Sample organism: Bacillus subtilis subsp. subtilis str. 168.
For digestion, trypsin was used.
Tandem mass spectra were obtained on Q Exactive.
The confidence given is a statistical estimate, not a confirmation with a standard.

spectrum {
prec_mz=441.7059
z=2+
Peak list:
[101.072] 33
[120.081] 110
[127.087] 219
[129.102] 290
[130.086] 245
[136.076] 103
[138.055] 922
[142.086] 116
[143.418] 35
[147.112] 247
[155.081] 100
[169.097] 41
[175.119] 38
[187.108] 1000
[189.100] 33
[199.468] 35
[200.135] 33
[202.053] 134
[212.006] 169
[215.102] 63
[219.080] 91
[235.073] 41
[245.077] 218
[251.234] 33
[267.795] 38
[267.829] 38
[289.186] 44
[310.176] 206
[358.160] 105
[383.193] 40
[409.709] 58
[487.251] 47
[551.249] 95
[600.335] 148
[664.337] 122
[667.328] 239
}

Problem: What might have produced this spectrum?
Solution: AM[Oxidation]IDM[Oxidation]AAK - 0.99

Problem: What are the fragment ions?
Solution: 147.112 = y1 | 289.186 = y3 | 551.249 = y5 | 664.337 = y6 | 219.080 = b2 | 129.102 = y1-H2O | 130.086 = y1-NH3 | 487.251 = y5-CH4SO | 600.335 = y6-CH4SO | 155.081 = b2-CH4SO | 383.193 = b4-CH4SO | 409.709 = precursor-CH4SO²⁺

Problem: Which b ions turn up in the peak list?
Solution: b2.

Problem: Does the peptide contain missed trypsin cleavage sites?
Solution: Zero missed sites.

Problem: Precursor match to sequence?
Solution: The computed m/z is 441.7066; the error is therefore -1.6 ppm.

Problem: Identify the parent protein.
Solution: DNA polymerase I (polA, O34996), residues 811 to 818.